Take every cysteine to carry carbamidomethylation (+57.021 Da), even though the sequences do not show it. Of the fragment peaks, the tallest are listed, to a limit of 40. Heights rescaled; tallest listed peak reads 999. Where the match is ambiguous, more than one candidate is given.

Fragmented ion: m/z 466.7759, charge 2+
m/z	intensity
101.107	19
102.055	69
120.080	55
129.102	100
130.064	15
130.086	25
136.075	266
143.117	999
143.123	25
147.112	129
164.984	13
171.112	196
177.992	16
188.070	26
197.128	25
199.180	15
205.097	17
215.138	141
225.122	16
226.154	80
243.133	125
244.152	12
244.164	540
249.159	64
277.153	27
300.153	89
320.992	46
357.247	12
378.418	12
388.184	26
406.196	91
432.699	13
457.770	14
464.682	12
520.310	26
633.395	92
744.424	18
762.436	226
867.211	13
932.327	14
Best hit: GIELYIPK [highly likely]
Mods: none | Mass error: -0.7 ppm | Share of listed intensity explained: 91% | Bonds covered: 6 of 7 | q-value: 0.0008 | Protein: Hydroxymethylglutaryl-CoA synthase (bma-hmgs-1, A0A0H5S0Z6) | Organism: Brugia malayi | Order taken from the database: G1-I2
Assigned peaks:
m/z 143.117: a2
m/z 244.164: y2
m/z 136.075: imm. Y
m/z 762.436: y6
m/z 171.112: b2
m/z 215.138: int. IE-28
m/z 147.112: y1
m/z 243.133: int. IE
m/z 129.102: y1-18
m/z 633.395: y5
m/z 406.196: int. ELY
m/z 300.153: b3
m/z 226.154: y2-18
m/z 102.055: imm. E
m/z 249.159: int. LY-28
m/z 277.153: int. LY
m/z 388.184: int. ELY-18
m/z 520.310: y4
m/z 130.086: y1-17
m/z 101.107: imm. K
m/z 744.424: y6-18
m/z 225.122: int. IE-18
m/z 457.770: precursor-18(2+)
m/z 357.247: y3

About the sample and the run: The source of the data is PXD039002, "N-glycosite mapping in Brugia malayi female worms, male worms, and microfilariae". The sample under study is from Brugia malayi. Sample conditions: material: whole worms; time: adult female; treatment: PNGase F deglycosylation in 18O water; extract: total tryptic peptides (no enrichment). Digestion was done with trypsin. Instrument: Q Exactive (fragmentation by HCD).